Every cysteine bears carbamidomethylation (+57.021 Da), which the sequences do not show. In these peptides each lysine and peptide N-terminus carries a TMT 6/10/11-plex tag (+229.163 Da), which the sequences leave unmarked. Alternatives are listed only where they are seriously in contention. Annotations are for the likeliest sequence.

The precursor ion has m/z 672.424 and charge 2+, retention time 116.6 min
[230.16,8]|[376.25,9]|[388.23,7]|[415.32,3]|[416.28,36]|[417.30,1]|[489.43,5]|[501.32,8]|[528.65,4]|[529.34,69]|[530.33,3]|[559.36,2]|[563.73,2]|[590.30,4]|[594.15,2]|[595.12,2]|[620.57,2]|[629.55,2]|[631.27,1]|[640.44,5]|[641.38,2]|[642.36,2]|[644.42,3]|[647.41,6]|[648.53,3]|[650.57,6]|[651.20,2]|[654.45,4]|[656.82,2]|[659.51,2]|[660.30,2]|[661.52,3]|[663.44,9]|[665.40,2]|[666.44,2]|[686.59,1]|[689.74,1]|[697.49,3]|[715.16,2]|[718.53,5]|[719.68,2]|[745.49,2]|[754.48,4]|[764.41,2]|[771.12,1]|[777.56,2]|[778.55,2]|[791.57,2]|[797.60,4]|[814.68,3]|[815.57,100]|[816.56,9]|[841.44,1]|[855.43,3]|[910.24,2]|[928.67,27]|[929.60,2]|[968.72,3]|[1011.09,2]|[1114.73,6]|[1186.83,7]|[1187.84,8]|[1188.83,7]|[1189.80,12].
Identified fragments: y1 at 376.25, y2 at 489.43, y3 at 590.30, y4 at 647.41, y5 at 718.53, y6 at 815.57, y7 at 928.67, b1 at 416.28, b2 at 529.34, b4 at 697.49, b5 at 754.48, b6 at 855.43, b7 at 968.72, y6-H2O at 797.60, a1 at 388.23, a2 at 501.32, p-H2O^2 at 663.44, b1 M+1 at 417.30, b2 M+1 at 530.33, y4 M+1 at 648.53, y5 M+1 at 719.68, y6 M+1 at 816.56, y7 M+1 at 929.60
First choice: WLPAGTLK
ID confidence: firm, 99%
Intensity explained: 71%
Backbone bonds with an ion: 7 of 7
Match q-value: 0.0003

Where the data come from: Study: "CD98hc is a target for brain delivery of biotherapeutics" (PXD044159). The sample comes from Homo sapiens. Digestion of the proteins employed trypsin. Tandem mass spectra were obtained on Orbitrap Fusion by means of CID fragmentation. MS2 resolution: low (0.5 m/z tolerance).